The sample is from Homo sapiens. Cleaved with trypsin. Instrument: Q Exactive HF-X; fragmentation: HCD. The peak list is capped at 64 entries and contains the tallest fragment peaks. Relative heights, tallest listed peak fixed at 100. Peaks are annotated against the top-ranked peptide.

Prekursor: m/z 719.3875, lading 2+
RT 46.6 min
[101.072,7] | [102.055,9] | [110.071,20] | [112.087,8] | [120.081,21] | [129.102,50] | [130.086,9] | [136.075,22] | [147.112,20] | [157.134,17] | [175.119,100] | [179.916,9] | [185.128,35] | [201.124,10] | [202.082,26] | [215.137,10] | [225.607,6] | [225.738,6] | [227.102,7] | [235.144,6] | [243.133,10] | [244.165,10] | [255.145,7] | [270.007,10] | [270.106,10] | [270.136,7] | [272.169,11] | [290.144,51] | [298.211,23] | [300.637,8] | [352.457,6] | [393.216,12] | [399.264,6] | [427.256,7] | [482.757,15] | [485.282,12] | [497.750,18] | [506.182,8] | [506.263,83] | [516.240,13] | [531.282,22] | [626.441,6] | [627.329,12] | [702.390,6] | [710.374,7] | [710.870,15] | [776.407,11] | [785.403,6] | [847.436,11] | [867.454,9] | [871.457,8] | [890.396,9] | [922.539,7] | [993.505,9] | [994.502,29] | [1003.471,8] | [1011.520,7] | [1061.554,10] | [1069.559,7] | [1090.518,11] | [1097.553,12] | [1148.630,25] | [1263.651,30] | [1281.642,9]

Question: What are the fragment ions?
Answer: y1 175.119, y2 290.144, y4 516.240, y6++ 393.216, y8 1011.520, y8++ 506.263, y10++ 627.329, b2 185.128, b3 298.211, b4 427.256, b8 922.539, b10 1148.630, b11 1263.651, y8-H2O 993.505, y8-NH3 994.502, y8-NH3++ 497.750, a2 157.134, prec-H2O++ 710.374, prec-NH3++ 710.870, internal LE-CO 215.137, internal EP 227.102, internal LE 243.133, Imm-E 102.055, Imm-R-NH3 112.087

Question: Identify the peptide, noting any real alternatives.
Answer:
1. ALLEPELRPEDR [high, 99%]

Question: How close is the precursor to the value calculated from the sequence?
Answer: By calculation the m/z is 719.3884, which means an error of -1.3 ppm.

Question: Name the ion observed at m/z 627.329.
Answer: The annotation at m/z 627.329 is y10++, which stands for the last 10 residues (LEPELRPEDR), charge 2+.

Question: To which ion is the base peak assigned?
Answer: At m/z 175.119: y1, corresponding to the last residue (R), charge 1+.

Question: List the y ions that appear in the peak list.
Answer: y1, y2, y4, y6, y8 and y10.